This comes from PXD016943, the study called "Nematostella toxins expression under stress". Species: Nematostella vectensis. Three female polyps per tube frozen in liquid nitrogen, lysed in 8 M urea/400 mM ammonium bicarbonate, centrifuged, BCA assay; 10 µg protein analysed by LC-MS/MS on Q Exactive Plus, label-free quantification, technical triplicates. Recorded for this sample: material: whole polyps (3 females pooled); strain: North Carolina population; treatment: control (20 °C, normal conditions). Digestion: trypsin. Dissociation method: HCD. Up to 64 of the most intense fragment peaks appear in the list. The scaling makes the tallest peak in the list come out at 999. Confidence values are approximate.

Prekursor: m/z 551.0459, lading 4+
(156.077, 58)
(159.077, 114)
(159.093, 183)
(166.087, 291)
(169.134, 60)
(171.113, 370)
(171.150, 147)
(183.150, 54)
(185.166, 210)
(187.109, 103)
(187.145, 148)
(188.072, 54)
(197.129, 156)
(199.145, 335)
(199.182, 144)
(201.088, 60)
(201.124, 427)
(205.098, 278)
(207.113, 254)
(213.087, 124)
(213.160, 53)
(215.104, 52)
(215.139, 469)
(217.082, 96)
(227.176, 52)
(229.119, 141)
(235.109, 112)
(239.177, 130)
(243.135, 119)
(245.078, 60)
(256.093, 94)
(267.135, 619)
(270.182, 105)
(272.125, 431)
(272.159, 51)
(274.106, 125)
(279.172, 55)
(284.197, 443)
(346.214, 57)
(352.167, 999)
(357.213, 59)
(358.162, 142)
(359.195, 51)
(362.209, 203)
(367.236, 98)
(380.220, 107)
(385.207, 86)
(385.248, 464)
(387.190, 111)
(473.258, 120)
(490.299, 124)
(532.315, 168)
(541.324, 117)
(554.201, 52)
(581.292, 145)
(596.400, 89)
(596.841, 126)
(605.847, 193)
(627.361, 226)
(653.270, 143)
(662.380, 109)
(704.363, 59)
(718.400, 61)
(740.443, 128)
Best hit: ASDLYAEQLEDLLIHSAGKK
Estimated probability: 90%
Monoisotopic mass: 2200.1376 Da
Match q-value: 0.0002
Protein: Alanine--glyoxylate aminotransferase 2, mitochondrial (NEMVEDRAFT_v1g214753, A7SMZ4)
Location: 214-233
Species: Nematostella vectensis
Residues whose order the peaks leave open: A1-S2, Y5-Q8, D11-L13, S16-K20
Fragment matches:
490.299	y5
627.361	y6
740.443	y7
541.324	y10++
605.847	y11++
662.380	y12++
159.077	b2
274.106	b3
387.190	b4
362.209	y7-NH3++
532.315	y10-H2O++
596.841	y11-H2O++
256.093	b3-H2O
359.195	a4